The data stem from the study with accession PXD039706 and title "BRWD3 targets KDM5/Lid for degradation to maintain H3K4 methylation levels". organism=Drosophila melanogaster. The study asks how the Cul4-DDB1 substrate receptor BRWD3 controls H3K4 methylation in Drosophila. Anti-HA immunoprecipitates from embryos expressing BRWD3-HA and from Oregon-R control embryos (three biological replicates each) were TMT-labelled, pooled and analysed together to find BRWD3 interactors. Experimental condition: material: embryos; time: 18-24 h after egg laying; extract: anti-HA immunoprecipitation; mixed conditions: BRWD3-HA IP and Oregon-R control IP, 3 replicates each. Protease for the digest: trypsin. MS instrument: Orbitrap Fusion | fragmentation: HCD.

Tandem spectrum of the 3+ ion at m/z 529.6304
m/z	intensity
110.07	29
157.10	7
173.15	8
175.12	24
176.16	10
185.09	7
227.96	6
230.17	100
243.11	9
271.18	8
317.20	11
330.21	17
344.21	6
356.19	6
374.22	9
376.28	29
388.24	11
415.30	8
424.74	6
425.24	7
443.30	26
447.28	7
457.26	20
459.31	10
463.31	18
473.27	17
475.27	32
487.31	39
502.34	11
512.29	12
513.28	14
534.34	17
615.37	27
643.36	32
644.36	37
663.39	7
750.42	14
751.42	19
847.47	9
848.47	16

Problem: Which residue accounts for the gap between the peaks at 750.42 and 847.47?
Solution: They sit 97.05 apart, and that matches proline (P) (residue mass 97.05).

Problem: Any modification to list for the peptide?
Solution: Modified: yes (a TMT 6/10/11-plex tag on the N-terminus and a TMT 6/10/11-plex tag on K12).

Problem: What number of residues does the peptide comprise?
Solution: Residues: 12.

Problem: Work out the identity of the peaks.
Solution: {"376.28": "y1", "463.31": "y2", "534.34": "y3", "663.39": "y4", "750.42": "y5", "847.47": "y6", "317.20": "b1", "388.24": "b2", "475.27": "b3", "643.36": "b5", "457.26": "b3-H2O", "447.28": "a3", "615.37": "a5", "230.17": "intact tag"}

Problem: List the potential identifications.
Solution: (+229.16)-SASPAPPSEASK(+229.16) (near certain)

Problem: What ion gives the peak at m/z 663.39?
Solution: The signal at m/z 663.39 is annotated y4: the last 4 residues (EASK), charge 1+.

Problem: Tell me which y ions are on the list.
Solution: y1, y2, y3, y4, y5 and y6.